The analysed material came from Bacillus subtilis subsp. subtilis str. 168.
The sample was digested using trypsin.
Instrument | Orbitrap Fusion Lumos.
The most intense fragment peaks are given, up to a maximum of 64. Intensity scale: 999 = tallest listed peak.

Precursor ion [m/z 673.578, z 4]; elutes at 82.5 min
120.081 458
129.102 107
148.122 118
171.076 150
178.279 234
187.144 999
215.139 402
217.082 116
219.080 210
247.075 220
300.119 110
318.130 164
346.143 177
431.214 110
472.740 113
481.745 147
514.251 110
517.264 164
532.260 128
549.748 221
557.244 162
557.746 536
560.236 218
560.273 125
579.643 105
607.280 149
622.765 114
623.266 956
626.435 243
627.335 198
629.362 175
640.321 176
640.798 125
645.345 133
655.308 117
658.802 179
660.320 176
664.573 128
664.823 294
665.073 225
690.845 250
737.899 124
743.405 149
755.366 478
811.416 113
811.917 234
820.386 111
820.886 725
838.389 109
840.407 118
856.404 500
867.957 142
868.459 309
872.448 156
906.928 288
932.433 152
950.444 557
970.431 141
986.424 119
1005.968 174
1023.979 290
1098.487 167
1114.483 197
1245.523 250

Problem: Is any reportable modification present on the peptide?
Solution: Yes - oxidation on M15.

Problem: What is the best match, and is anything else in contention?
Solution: TITDTLFSTAMETFM[+15.9949]LENPDAAKK (almost certain)

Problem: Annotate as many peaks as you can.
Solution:
629.362,y6+
743.405,y7+
872.448,y8+
640.321,y11++
690.845,y12++
755.366,y13++
820.886,y14++
856.404,y15++
906.928,y16++
950.444,y17++
1023.979,y18++
215.139,b2+
431.214,b4+
532.260,b5+
645.345,b6+
129.102,y1-H2O+
514.251,b5-H2O+
627.335,b6-H2O+
187.144,a2+
217.082,TD internal
300.119,TDT-H2O internal
318.130,TDT internal
120.081,imm(F)